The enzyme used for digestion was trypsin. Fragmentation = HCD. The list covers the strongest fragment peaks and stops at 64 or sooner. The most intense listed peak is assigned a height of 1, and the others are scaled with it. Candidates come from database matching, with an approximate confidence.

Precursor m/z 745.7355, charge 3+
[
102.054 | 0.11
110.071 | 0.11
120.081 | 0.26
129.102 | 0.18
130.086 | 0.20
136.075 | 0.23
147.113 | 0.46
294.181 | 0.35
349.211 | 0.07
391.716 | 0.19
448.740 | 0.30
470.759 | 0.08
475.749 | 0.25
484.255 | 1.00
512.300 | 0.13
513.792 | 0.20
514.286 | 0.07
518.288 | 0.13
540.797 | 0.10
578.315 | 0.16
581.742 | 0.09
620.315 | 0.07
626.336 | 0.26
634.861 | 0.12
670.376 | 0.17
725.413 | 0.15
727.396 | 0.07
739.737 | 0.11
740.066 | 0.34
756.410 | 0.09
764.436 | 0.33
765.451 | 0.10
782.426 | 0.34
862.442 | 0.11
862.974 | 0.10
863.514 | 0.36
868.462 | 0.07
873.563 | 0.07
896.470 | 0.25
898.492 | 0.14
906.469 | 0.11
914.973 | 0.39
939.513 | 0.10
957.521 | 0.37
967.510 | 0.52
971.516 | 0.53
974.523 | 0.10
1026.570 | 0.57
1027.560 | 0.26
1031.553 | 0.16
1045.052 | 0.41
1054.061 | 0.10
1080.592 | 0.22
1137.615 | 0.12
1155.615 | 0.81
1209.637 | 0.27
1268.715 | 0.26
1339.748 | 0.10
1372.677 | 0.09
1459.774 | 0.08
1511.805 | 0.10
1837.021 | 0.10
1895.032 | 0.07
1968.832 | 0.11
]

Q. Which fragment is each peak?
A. 147.113 [y1], 294.181 [y2], 764.436 [y6], 863.514 [y7], 1026.570 [y8], 513.792 [y8(2+)], 1155.615 [y9], 578.315 [y9(2+)], 1268.715 [y10], 634.861 [y10(2+)], 1339.748 [y11], 670.376 [y11(2+)], 727.396 [y12(2+)], 1837.021 [y16], 512.300 [b5], 626.336 [b6], 725.413 [b7], 782.426 [b8], 391.716 [b8(2+)], 896.470 [b9], 448.740 [b9(2+)], 967.510 [b10], 484.255 [b10(2+)], 1080.592 [b11], 540.797 [b11(2+)], 1209.637 [b12], 1372.677 [b13], 914.973 [b17(2+)], 971.516 [b18(2+)], 1045.052 [b19(2+)], 129.102 [y1-H2O], 130.086 [y1-NH3], 1137.615 [y9-H2O], 974.523 [y17-NH3(2+)], 475.749 [b10-NH3(2+)], 906.469 [b17-NH3(2+)], 939.513 [a10], 739.737 [p-H2O(3+)], 740.066 [p-NH3(3+)], 102.054 [immonium E], 120.081 [immonium F], 136.075 [immonium Y]

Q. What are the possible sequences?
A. GGRQINVGNALEYVSRNIFK
Est. probability: 0.99

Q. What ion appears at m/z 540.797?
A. That's b11(2+) at m/z 540.797, in other words the first 11 residues (GGRQINVGNAL), charge 2+.